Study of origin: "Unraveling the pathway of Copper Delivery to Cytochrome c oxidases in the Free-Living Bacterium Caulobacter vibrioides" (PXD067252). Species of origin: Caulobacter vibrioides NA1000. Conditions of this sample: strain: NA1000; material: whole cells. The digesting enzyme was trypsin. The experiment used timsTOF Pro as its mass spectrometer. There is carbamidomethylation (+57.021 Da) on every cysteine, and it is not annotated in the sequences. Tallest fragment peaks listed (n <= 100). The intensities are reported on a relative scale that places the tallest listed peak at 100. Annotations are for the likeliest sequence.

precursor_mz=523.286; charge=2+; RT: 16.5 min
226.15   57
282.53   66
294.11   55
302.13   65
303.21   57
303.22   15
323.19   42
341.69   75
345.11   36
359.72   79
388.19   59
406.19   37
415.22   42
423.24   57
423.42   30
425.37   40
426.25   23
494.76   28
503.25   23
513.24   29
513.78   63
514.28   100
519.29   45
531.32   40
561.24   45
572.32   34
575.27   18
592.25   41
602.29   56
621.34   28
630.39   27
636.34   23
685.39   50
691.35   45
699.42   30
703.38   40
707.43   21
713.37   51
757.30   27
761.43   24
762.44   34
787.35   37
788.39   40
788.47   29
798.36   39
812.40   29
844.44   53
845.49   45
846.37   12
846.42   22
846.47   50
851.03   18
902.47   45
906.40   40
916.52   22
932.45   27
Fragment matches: 303.22 y(2), 531.32 y(4), 630.39 y(5), 788.47 y(7), 845.49 y(8), 916.52 y(9), 699.42 y(6)-H2O, 514.28 precursor-H2O^2
Plausible peptides:
* EAGASVDIKR (prob. 0.90)
Mods: none | Elemental formula: C43H76N14O16 | Intensity explained: 14% | Bond coverage: 6 of 9 | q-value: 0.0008 | Protein: NAD(P)H dehydrogenase (quinone) (CCNA_00833, B8H1H5) | Location: 28-37 | Species: Caulobacter vibrioides